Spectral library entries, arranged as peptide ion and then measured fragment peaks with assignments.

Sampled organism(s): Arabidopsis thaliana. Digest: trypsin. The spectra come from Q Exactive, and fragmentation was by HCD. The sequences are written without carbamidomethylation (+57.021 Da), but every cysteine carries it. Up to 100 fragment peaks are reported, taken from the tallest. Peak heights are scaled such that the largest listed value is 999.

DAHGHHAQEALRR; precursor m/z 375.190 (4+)
120.081 58
122.071 60
127.087 41
129.102 415
136.076 79
136.087 70
141.065 187
147.113 81
150.951 67
156.076 85
158.092 54 y1-NH3
159.077 454 a2
160.917 187
163.952 69
166.062 59
167.093 264
175.119 654 y1
178.062 75
180.955 64
181.110 56
181.127 60
195.088 433
200.103 69
206.904 167
209.104 250
216.976 42
218.975 43
220.920 84
221.110 56
235.106 66
236.915 758
236.937 190
236.984 64
245.612 47
246.940 50
252.886 53
254.163 47
258.174 284 y4(2+)
266.908 953
266.933 66
275.124 60
284.913 71
294.955 304
295.886 206
296.888 435
296.951 965
297.873 76
304.153 49
306.120 81 b3-H2O
314.138 389
314.875 64
314.915 289
314.959 94
324.129 58 b3
327.517 742 y8(3+)
328.183 153
328.675 365 y11(4+)
328.866 76
328.889 62
328.928 234 y11(4+) 13C
329.876 76
332.147 181 internal HGH
332.882 280
356.953 53
370.936 75 parent-NH3(4+)
378.214 82 y6-NH3(2+)
380.534 215
381.154 60 b4
386.202 53
386.728 175 y6(2+)
392.213 54 y10(3+)
392.547 162
422.244 999 y7(2+)
432.225 60
433.236 153
437.902 247 y11(3+)
482.261 57 y8-NH3(2+)
482.758 63 y8-NH3(2+) 13C
488.751 51
490.217 56 a5
490.773 415 y8(2+)
515.347 67 y4
518.211 69 b5
559.308 89 y9(2+)
561.301 62
570.297 55
587.815 181 y10(2+)
588.314 236 y10(2+) 13C
627.361 177 y5-NH3
687.378 157
826.452 78 y7-NH3
Certainty: high

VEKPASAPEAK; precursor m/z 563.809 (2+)
129.102 999 y1-H2O
130.086 19 y1-NH3
141.102 17 internal PA-CO
147.113 63 y1
156.077 27
169.097 20 internal PA
175.119 30
178.958 21
199.108 17 internal PE-CO
200.139 18 y2-H2O
201.123 106 a2
218.150 174 y2
222.124 23
227.103 67 internal PE
229.118 65 b2
238.120 17 internal PAS-H2O
238.962 23
240.135 205
246.939 21
256.132 18 internal PAS
298.140 91 internal APE
309.156 61
327.167 59 internal PASA
385.707 67 y8(2+)
406.845 29
424.227 16
426.237 18 y4-H2O
444.245 338 y4
449.754 96 y9(2+)
455.261 20
515.284 77 y5
553.261 28 internal PASAPE
602.316 88 y6
624.309 26
673.358 32 y7
752.392 27 y8-H2O
770.405 621 y8
898.512 22 y9
Certainty: high

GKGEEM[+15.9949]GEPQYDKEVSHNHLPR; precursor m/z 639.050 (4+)
129.065 50
129.102 999
130.049 48
130.086 224
136.075 178 immonium Y
141.065 68
141.102 76
147.112 347
158.092 209 y1-NH3
159.076 59
169.097 54 b2-NH3
175.119 335 y1
186.123 171 b2
187.071 78
200.138 44
212.103 50
226.118 280 b3-NH3
232.140 47
260.196 274
272.171 235 y2
283.140 51
303.178 321
329.155 377
360.197 73
374.204 205
385.257 78 y3
385.671 52
398.164 53
476.271 163
522.318 55 y4
538.290 260
540.775 153
545.206 66
545.703 68
562.278 105
567.217 68
573.955 102 y14(3+)
574.292 317
576.221 95
608.831 162 y10(2+)
630.311 85
636.360 102 y5
666.850 72
747.877 241 y12(2+)
770.333 86 b8-CH4SO
773.411 80 y6
802.370 261
843.423 76 y7-NH3
851.916 66 y14-NH3(2+)
860.436 524 y7
860.927 344
959.525 74 y8
1018.441 737
1131.525 230
1164.573 63
Certainty: high